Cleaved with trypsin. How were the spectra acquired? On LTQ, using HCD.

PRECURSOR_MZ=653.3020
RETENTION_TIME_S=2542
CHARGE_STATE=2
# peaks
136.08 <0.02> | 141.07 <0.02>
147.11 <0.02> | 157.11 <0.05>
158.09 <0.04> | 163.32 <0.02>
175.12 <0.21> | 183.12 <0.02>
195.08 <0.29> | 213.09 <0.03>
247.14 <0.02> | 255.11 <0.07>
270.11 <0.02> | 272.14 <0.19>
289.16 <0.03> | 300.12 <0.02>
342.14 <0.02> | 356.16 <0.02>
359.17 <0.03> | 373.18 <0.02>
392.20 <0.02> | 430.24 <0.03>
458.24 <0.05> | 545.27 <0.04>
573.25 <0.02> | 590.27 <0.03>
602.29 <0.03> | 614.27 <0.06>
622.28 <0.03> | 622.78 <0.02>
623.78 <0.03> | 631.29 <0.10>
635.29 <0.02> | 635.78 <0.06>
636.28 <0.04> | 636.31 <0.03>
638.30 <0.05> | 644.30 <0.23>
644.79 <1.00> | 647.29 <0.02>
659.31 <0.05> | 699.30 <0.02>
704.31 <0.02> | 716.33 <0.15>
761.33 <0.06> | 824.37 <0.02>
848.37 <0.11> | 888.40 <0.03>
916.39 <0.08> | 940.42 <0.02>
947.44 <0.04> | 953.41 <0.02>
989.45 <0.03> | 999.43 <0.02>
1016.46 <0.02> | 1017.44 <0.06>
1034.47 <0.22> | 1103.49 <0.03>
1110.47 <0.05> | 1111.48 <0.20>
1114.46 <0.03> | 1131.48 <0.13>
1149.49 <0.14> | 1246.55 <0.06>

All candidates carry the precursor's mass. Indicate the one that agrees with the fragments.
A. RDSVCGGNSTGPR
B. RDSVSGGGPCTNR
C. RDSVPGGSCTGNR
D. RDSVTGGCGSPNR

The peptide is RDSVSGGGPCTNR (B). b and y ions matched in the spectrum: 11 for A, 20 for B, 11 for C and 11 for D.

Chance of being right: 0.99
Peak annotations: 175.12 (y1); 289.16 (y2); 590.27 (y5); 647.29 (y6); 704.31 (y7); 761.33 (y8); 848.37 (y9); 947.44 (y10); 1034.47 (y11); 1149.49 (y12); 272.14 (b2); 359.17 (b3); 458.24 (b4); 545.27 (b5); 602.29 (b6); 659.31 (b7); 716.33 (b8); 916.39 (b10); 1017.44 (b11); 1131.48 (b12); 157.11 (y1-H2O); 158.09 (y1-NH3); 373.18 (y3-NH3); 573.25 (y5-NH3); 1016.46 (y11-H2O); 255.11 (b2-NH3); 342.14 (b3-NH3); 699.30 (b8-NH3); 999.43 (b11-H2O); 1114.46 (b12-NH3); 430.24 (a4); 888.40 (a10); 989.45 (a11); 1103.49 (a12); 644.30 (precursor-H2O(2+)); 644.79 (precursor-NH3(2+))